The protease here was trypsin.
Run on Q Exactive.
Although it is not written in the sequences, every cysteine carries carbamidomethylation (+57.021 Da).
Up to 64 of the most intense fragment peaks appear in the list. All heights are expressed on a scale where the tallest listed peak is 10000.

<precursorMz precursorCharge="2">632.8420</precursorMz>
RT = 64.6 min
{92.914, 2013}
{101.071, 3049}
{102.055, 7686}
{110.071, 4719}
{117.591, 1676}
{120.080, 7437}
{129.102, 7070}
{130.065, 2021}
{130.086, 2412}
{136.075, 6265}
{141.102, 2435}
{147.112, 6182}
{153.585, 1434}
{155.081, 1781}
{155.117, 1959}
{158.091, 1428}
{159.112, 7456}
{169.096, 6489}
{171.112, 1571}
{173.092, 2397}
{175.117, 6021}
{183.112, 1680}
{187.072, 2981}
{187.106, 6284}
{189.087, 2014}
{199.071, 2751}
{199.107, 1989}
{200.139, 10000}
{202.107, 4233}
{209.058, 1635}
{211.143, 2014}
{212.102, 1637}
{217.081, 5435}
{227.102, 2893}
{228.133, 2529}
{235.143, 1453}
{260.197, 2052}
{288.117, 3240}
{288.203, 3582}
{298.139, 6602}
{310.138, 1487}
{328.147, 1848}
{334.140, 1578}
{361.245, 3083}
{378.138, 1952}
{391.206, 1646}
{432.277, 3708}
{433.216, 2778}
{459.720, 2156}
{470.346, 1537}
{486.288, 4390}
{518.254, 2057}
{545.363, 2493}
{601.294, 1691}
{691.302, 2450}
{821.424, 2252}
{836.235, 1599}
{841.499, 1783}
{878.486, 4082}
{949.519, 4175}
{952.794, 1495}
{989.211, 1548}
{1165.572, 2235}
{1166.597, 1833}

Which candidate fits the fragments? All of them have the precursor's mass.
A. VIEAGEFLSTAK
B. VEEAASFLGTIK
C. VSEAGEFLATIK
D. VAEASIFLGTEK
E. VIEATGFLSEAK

VSEAGEFLATIK, listed as C. Series b and y, matched ions: 1 for A, 3 for B, 8 for C, 2 for D and 1 for E.

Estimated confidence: very high, 99%
Labelled peaks:
147.112  y1
260.197  y2
361.245  y3
432.277  y4
545.363  y5
878.486  y8
949.519  y9
187.106  b2
129.102  y1-18
130.086  y1-17
169.096  b2-18
298.139  b3-18
159.112  a2
288.117  internal-SEA
334.140  internal-GEF
102.055  immonium E
120.080  immonium F